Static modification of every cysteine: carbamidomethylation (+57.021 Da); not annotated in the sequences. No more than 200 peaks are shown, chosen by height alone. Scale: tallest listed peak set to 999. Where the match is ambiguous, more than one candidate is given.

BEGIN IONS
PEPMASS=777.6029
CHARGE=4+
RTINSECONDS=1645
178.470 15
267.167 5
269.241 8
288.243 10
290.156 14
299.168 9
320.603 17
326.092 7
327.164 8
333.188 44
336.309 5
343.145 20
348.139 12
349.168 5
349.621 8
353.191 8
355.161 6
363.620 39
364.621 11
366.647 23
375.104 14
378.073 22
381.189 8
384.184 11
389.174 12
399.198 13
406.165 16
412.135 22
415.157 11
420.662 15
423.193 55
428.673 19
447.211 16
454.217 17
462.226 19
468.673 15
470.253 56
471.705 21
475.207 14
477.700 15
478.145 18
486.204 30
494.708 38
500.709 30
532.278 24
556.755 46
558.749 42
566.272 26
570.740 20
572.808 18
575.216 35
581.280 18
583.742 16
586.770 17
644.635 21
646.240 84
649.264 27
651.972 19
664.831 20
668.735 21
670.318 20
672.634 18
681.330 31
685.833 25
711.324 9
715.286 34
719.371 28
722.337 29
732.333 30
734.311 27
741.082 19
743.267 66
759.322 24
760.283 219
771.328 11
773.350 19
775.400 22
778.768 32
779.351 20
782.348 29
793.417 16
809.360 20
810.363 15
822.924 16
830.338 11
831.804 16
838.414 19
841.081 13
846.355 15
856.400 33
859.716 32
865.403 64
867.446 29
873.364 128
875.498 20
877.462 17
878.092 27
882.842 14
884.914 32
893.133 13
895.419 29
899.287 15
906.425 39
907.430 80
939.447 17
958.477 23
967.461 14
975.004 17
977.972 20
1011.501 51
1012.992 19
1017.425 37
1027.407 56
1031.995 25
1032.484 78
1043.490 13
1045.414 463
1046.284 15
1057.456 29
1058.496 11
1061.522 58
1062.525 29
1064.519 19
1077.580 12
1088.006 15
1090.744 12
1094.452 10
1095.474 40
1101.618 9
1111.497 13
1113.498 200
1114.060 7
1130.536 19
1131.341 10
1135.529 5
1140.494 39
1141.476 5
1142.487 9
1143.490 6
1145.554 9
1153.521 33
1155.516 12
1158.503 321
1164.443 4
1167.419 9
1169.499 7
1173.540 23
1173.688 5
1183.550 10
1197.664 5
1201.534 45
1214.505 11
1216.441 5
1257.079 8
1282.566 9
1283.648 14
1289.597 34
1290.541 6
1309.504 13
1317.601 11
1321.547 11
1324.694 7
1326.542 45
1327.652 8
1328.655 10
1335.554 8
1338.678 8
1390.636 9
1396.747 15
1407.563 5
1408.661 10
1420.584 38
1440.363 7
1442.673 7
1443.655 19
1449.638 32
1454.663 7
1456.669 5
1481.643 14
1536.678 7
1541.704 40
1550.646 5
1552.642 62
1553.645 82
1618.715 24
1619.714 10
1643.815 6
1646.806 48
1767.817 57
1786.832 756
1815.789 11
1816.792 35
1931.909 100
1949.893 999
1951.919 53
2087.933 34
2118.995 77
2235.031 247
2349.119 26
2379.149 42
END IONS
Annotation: y2 (333.188), y3 (470.253), y6 (906.425), y10 (1327.652), y11 (1442.673), y12 (1541.704), y14^2+ (865.403), y15 (1786.832), y16 (1949.893), y17^2+ (1031.995), y19 (2235.031), b3 (412.135), b5 (646.240), b6 (760.283), b7 (873.364), b8^2+ (494.708), b9 (1045.414), b10 (1158.503), b11 (1321.547), y9-17 (1173.540), y14-18^2+ (856.400), y15-18^2+ (884.914), y16-18 (1931.909), y24-17^2+ (1408.661), b6-17 (743.267), b7-17^2+ (428.673), b9-18 (1027.407), b10-18 (1140.494), b10-17 (1141.476), b10-18^2+ (570.740), a9 (1017.425), prec-17^4+ (773.350), y10 isotope (1328.655)
Possible identities:
  NCHYANLN(deam)GLYGSTVDHQGVSWYHWK (98%)
Formula: C140H191N39O41S; Precursor mass error: +1.4 ppm; Matched intensity: 53%; Backbone bonds with an ion: 15 of 25; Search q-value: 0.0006; Protein: Tenascin-X (TNXB, P22105); Measured neutral mass: 3106.382 Da

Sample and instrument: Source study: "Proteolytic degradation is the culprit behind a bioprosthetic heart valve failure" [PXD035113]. Taxonomy: Homo sapiens. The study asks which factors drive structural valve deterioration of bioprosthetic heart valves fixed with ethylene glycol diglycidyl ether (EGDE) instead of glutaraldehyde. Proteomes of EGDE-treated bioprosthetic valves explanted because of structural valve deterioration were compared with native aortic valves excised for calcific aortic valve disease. Protease used: trypsin. Measurements were performed with maXis as the instrument.